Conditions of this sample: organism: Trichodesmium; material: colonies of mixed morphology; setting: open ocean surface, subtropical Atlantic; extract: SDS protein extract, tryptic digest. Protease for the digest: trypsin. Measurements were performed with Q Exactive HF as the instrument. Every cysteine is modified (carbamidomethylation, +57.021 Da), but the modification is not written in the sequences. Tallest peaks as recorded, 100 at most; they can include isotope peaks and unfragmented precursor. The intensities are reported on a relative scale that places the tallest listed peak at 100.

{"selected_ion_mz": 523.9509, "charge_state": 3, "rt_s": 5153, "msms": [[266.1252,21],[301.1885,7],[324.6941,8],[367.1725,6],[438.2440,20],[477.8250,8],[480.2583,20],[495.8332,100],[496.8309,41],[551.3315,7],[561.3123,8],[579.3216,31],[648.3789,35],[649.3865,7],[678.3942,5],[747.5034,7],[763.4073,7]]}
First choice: HQTIVVEDPIHGPK
Estimated probability: 99%
Elemental formula: C70H112N20O21 | Calculated monoisotopic mass: 1568.8311 Da | Bond coverage: 10 of 13
Peak annotations:
  266.1252 b_2
  301.1885 y_3
  324.6941 y_6^2
  367.1725 b_3
  438.2440 y_4
  480.2583 b_4
  551.3315 y_5
  561.3123 b_5-H2O
  579.3216 b_5
  648.3789 y_6
  649.3865 y_6+i
  678.3942 b_6
  763.4073 y_7